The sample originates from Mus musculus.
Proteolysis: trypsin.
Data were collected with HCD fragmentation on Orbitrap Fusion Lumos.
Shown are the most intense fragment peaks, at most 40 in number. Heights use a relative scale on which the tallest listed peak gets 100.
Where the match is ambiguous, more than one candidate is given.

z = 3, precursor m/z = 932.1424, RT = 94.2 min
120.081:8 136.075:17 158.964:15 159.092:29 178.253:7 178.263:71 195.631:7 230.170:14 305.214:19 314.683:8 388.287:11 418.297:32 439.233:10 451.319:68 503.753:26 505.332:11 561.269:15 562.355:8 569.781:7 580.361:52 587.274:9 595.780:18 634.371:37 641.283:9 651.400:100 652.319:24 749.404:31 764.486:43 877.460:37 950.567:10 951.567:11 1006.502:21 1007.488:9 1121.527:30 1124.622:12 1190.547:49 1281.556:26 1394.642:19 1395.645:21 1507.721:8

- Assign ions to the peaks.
  451.32 -> y_1, 580.36 -> y_2, 651.40 -> y_3, 764.49 -> y_4, 950.57 -> y_5, 1124.62 -> y_7, 418.30 -> b_1, 505.33 -> b_2, 634.37 -> b_3, 749.40 -> b_4, 877.46 -> b_5, 1006.50 -> b_6, 1121.53 -> b_7, 1281.56 -> b_8, 1394.64 -> b_9, 1507.72 -> b_10, 562.36 -> y_2-H2O, 136.08 -> immonium Y, 159.09 -> immonium W, 305.21 -> intact tag, 951.57 -> y_5 13C, 1395.65 -> b_9 13C

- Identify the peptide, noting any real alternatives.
  (+304.21)-LSEDQEDC(+57.02)ILYSSWLAEK(+304.21)
Match probability: 99%

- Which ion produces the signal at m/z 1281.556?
  m/z 1281.556 corresponds to b_8, i.e. the first 8 residues (LSEDQEDC), charge 1+.

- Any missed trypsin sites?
  The peptide contains none.

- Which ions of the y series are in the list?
  y1, y2, y3, y4, y5 and y7.

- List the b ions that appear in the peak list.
  b1, b2, b3, b4, b5, b6, b7, b8, b9 and b10.